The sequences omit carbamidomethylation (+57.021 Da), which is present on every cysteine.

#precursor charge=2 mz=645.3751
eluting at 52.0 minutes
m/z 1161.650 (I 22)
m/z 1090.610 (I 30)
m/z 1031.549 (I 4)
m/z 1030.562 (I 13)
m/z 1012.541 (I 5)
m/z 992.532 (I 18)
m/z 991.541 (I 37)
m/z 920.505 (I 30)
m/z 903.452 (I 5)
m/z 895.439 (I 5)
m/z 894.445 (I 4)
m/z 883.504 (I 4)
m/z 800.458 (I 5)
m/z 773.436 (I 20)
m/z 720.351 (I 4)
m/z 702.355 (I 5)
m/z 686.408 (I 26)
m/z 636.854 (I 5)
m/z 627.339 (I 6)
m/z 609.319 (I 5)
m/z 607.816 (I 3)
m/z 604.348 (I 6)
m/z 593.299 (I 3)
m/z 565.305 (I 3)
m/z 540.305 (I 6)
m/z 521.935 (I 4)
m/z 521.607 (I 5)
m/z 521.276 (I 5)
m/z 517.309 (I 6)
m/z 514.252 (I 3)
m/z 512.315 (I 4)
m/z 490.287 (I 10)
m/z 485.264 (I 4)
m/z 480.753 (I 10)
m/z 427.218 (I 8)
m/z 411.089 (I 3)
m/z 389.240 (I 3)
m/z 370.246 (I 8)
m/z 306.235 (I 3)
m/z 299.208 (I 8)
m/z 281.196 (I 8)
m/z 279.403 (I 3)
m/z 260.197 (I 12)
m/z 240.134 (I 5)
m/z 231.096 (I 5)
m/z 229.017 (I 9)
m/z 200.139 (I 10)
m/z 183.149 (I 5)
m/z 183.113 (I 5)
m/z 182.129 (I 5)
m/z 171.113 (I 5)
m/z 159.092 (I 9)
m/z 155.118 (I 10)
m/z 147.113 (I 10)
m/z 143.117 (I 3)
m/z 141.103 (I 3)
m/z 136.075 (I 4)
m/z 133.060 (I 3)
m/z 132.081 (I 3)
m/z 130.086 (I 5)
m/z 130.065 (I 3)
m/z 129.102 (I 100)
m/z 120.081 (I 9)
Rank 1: KAVAFSPVTELK
Confidence: confident, 99%
PTMs: none | Molecular formula: C60H100N14O17 | Mass error: -2.7 ppm | Explained intensity: 73% | Bonds covered: 10 of 11 | From protein: ATP-dependent 6-phosphofructokinase, liver type (PFKL, P17858) | Precursor neutral mass: 1288.736 Da | Stretches of unproven order: P7-V8
What each peak is: y1+ 147.113, y2+ 260.197, y3+ 389.240, y4+ 490.287, y6+ 686.408, y7+ 773.436, y8+ 920.505, y9+ 991.541, y10+ 1090.610, y11+ 1161.650, b2+ 200.139, b3+ 299.208, b4+ 370.246, b5+ 517.309, b6+ 604.348, b8+ 800.458, b10+ 1030.562, y1-H2O+ 129.102, y1-NH3+ 130.086, b2-H2O+ 182.129, b2-NH3+ 183.113, b3-H2O+ 281.196, b9-H2O+ 883.504, b10-H2O+ 1012.541, precursor-NH3++ 636.854, internal AV-CO 143.117, internal AV 171.113, internal TE 231.096, internal PVTE 427.218, internal PVTEL 540.305, immonium F 120.081

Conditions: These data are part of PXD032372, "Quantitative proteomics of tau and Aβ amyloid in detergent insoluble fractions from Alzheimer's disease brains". Sample source (organism): Homo sapiens. The sample: material: frontal cortex; clinical group: Alzheimer's disease. The peptides come from proteins digested with Lys-N. Acquisition: HCD on Orbitrap Eclipse.